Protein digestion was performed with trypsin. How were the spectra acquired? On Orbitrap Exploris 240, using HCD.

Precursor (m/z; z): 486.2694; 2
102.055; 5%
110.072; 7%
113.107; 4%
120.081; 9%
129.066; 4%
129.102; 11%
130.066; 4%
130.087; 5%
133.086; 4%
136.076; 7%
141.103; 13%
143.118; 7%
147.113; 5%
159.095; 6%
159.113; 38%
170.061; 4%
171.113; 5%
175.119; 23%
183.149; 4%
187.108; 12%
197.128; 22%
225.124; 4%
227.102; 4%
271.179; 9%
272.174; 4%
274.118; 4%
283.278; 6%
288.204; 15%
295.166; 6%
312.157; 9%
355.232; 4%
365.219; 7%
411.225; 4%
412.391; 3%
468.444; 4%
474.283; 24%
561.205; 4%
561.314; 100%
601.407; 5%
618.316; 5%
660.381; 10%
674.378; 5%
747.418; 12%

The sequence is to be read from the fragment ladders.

With a charge of 2+, the precursor at m/z 486.2694 amounts to 970.524 Da as a neutral molecule.

Here is the y series, read from the C-terminus and starting from water plus a proton (19.018):
y1 175.119: +156.101 = R
y2 288.204: +113.085 = L/I
y3 474.283: +186.079 = W
y4 561.314: +87.031 = S
y5 660.381: +99.067 = V
y6 747.418: +87.037 = S
Spacing between the final y ion and MH+: 224.11 = residues not identified by this step

b series, N-terminal end first, starting from the mass of a proton (1.007):
b 225.124: +224.117 = residues not identified by this step
b 312.157: +87.033 = S
b 411.225: +99.068 = V

Partial sequence: [gap 224.117]SVSWLR. Any L could be I.

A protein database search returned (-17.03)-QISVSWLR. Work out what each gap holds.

(-17.03)-QI weighs 224.116, for the gap of 224.117.
Peptide mass: 970.524 Da (calculated).

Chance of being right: 99%
Annotated peaks:
  175.119 y1
  288.204 y2
  474.283 y3
  561.314 y4
  660.381 y5
  747.418 y6
  225.124 b2
  312.157 b3
  411.225 b4
  271.179 y2-NH3
  197.128 a2
  159.113 SV-CO internal
  187.108 SV internal
  274.118 SW internal